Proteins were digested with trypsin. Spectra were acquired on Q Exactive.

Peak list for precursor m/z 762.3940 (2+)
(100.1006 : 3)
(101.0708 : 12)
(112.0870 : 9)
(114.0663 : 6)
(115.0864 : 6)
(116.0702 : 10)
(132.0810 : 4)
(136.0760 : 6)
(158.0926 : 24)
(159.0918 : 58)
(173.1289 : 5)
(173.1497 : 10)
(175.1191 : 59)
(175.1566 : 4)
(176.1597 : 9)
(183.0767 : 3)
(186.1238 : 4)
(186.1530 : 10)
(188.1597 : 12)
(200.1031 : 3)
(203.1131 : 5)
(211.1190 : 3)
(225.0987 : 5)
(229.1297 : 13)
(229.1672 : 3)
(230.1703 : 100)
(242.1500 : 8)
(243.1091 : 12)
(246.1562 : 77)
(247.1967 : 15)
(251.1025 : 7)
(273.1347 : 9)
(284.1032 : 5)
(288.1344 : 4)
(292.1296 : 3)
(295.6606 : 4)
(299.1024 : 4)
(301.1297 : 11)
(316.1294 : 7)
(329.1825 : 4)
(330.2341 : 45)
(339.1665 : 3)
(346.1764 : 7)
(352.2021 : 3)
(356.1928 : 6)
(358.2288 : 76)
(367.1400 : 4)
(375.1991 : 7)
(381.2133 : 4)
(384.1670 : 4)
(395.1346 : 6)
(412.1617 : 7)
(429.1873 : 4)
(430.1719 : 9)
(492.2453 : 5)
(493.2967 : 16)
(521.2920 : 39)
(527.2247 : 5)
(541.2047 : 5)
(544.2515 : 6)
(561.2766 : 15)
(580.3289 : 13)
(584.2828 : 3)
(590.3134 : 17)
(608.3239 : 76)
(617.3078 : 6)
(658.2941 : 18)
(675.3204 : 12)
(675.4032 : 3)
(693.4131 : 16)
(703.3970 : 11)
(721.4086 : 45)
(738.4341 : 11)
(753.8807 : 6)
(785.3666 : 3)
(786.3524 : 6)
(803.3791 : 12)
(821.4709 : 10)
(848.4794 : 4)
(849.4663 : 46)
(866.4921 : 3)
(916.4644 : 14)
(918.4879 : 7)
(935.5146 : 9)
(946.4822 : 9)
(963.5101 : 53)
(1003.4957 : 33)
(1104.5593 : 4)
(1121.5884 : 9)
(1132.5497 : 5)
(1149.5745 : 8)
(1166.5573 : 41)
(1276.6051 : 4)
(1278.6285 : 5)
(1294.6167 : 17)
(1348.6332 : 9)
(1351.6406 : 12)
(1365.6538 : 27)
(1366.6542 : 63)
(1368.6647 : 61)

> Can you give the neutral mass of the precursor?
Using (m/z − 1.00728) × 2, the mass is 1522.773 Da.

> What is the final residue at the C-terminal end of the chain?
Arginine, written R.

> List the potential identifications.
#1 (tmt)-QYSLQNWEAR (prob. 99%)

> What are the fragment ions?
101.0708: imm(Q), 112.0870: imm(R-NH3), 136.0760: imm(Y), 158.0926: y1-NH3, 159.0918: imm(W), 175.1191: y1, 229.1297: y2-NH3, 230.1703: intact tag, 242.1500: internal LQ, 243.1091: internal QN, 246.1562: y2, 251.1025: internal YS, 273.1347: internal NW-CO, 288.1344: internal WE-CO, 301.1297: internal NW, 316.1294: internal WE, 329.1825: internal SLQ, 330.2341: a1, 356.1928: internal LQN, 358.2288: b1, 375.1991: y3, 412.1617: internal NWE-H2O, 429.1873: internal QNW, 430.1719: internal NWE, 492.2453: internal YSLQ, 493.2967: a2, 521.2920: b2, 544.2515: y4-NH3, 561.2766: y4, 580.3289: a3, 590.3134: b3-H2O, 608.3239: b3, 658.2941: y5-NH3, 675.3204: y5, 693.4131: a4, 703.3970: b4-H2O, 721.4086: b4, 753.8807: precursor-NH3++, 785.3666: y6-H2O, 786.3524: y6-NH3, 803.3791: y6, 821.4709: a5, 849.4663: b5, 916.4644: y7, 935.5146: a6, 946.4822: b6-NH3, 963.5101: b6, 1003.4957: y8, 1166.5573: y9, 1278.6285: b8

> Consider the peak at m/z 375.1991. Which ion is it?
The signal at m/z 375.1991 is annotated y3: the last 3 residues (EAR), charge 1+.